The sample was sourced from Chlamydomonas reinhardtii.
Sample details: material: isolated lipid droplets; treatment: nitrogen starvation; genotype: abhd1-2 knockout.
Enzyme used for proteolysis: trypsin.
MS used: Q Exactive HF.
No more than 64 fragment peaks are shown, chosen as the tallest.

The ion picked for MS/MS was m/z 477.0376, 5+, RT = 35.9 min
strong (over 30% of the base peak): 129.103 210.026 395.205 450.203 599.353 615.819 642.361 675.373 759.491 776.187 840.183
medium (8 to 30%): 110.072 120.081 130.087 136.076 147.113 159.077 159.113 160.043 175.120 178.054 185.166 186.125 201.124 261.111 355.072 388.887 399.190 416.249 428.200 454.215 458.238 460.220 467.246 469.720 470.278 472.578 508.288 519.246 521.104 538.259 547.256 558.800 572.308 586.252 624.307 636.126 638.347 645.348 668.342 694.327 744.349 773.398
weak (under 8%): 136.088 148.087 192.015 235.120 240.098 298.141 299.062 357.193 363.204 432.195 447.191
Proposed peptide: SVDLPHEASSQSGGKQQHLYGR
How sure: strong, 90%
Modified residues: none | Molecular formula: C100H157N33O35 | Calculated mass: 2380.1520 Da | Precursor error: -0.2 ppm | Source protein: Protein ENHANCED DISEASE RESISTANCE 2 C-terminal domain-containing protein (CHLRE_17g745697v5, A0A2K3CS36) | Measured neutral mass: 2380.152 Da | Order taken from the database: S1-Q11, G13-Q16, Y20-G21
Ion assignments:
mz,ion
110.07,immonium H
136.08,immonium Y
159.11,a2
175.12,y1
395.21,y3
508.29,y4
572.31,y10 2+
615.82,y11 2+
645.35,y5
773.40,y6